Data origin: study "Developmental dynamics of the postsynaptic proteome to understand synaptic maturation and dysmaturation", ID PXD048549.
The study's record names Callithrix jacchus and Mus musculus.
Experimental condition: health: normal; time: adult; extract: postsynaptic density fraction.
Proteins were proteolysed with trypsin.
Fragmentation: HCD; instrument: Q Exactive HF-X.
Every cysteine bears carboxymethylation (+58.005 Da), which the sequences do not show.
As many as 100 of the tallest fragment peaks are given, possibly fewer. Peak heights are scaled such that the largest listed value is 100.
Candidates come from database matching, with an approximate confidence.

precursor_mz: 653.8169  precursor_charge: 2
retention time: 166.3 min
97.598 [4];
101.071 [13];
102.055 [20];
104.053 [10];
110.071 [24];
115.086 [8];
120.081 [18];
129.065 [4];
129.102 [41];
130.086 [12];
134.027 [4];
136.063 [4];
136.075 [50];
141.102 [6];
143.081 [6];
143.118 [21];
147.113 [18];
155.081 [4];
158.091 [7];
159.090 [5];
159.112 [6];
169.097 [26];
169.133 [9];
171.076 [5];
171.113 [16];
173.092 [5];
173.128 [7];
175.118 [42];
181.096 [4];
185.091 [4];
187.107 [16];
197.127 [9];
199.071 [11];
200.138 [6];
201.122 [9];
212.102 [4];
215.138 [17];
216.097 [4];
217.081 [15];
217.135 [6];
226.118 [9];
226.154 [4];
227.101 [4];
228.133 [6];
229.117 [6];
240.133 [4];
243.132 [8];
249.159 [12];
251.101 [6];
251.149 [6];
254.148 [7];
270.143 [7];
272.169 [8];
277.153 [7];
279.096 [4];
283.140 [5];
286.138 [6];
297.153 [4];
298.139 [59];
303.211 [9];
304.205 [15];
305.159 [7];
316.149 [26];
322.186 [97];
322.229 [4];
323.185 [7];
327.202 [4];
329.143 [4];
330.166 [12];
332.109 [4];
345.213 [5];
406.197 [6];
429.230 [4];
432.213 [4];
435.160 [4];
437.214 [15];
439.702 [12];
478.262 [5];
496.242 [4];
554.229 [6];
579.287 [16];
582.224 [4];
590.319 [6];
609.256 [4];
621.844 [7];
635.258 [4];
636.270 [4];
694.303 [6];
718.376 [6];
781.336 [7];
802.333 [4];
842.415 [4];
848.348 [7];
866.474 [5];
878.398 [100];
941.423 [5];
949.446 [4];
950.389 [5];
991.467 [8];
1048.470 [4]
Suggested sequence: VSELPSDFQER [99%]
Modifications: none | Error: -0.6 ppm | Bonds covered: 8 of 10 | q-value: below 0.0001 | Source protein: Brain enriched guanylate kinase associated (BEGAIN, A0A2R8MJT9) | Position in protein: 362-372 | Organism: Callithrix jacchus | Residues whose order the peaks leave open: V1-S2, Q9-E10
Interpreted peaks: 175.118 [y1 +R]; 432.213 [y3 +QE]; 579.287 [y4 +F]; 694.303 [y5 +D]; 781.336 [y6 +S]; 878.398 [y7 +P]; 439.702 [y7++]; 991.467 [y8 +L]; 496.242 [y8++]; 187.107 [b2 +VS]; 316.149 [b3 +E]; 429.230 [b4 +L]; 158.091 [y1-NH3]; 169.097 [b2-H2O]; 298.139 [b3-H2O]; 159.112 [a2]; 330.166 [internal SEL]; 101.071 [immonium Q]; 102.055 [immonium E]; 120.081 [immonium F]